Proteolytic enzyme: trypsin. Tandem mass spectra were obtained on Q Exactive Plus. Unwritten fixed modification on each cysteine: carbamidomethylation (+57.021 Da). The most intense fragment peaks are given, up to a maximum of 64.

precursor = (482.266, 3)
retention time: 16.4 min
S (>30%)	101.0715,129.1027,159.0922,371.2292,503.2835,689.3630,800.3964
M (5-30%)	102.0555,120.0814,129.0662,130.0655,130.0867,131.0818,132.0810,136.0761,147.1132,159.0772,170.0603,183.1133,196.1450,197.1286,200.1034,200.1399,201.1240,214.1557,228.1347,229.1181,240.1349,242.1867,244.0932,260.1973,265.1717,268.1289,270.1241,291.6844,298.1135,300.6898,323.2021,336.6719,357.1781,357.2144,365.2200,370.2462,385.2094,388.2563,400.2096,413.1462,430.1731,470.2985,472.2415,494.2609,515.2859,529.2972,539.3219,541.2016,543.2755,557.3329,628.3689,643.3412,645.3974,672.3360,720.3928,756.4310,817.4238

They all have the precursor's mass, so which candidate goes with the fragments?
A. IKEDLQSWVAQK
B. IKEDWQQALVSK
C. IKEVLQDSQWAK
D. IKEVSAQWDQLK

IKEVSAQWDQLK, choice D.

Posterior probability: 0.99
Peak labels: y(1)+ +K at 147.1132 | y(2)+ +L at 260.1973 | y(3)+ +Q at 388.2563 | y(4)+ +D at 503.2835 | y(5)+ +W at 689.3630 | y(6)+ +Q at 817.4238 | b(2)+ +IK at 242.1867 | b(3)+ +E at 371.2292 | b(4)+ +V at 470.2985 | b(5)+ +S at 557.3329 | b(6)+ +A at 628.3689 | b(7)+ +Q at 756.4310 | y(1)-H2O+ at 129.1027 | y(1)-NH3+ at 130.0867 | y(3)-H2O+ at 370.2462 | y(5)-NH3+ at 672.3360 | y(5)-NH3++ at 336.6719 | y(6)-NH3+ at 800.3964 | y(6)-H2O++ at 400.2096 | b(5)-H2O+ at 539.3219 | int. SA-CO at 131.0818 | int. SA at 159.0772 | int. AQ at 200.1034 | int. EV-CO at 201.1240 | int. EV at 229.1181 | int. DQ at 244.0932 | int. DQL at 357.1781 | int. KEV at 357.2144 | int. QWD at 430.1731 | immonium Q at 101.0715 | immonium E at 102.0555 | immonium W at 159.0922